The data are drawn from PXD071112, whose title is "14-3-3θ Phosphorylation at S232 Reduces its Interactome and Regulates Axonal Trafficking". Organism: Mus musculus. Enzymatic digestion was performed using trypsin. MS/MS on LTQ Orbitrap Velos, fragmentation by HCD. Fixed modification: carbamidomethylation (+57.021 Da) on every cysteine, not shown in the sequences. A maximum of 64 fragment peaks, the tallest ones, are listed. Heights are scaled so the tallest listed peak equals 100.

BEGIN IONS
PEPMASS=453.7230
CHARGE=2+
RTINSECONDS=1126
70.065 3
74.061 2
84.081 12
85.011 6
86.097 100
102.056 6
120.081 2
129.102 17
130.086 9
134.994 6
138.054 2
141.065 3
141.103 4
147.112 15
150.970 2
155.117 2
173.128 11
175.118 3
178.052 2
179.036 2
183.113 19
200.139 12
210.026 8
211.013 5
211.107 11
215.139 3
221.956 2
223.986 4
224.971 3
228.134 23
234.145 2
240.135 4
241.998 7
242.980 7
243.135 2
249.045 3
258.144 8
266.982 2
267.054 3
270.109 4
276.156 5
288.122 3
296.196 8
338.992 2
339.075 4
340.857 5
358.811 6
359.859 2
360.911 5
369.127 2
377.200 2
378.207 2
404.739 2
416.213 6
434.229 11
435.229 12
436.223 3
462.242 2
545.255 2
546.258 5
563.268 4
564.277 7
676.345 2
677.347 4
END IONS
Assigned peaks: y(1) at 147.112, y(2) at 276.156, y(3) at 377.200, y(4) at 434.229, y(5) at 563.268, y(6) at 676.345, y(1)-H2O at 129.102, y(1)-NH3 at 130.086, y(2)-H2O at 258.144, y(4)-H2O at 416.213, y(5)-H2O at 545.255, a(1) at 74.061, imm(K-NH3) at 84.081, imm(L/I) at 86.097, imm(E) at 102.056
Interpretation: TEIEGTEK 99%
Calculated monoisotopic mass: 905.4342 Da
Precursor mass error: -3.0 ppm
Intensity explained: 45%
Bonds covered: 6 of 7
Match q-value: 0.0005
Source protein: Protein-tyrosine kinase 2-beta (Ptk2b, Q8C2G0)
Residues: 895-902
Protein's organism: Mus musculus
Precursor neutral mass: 905.431 Da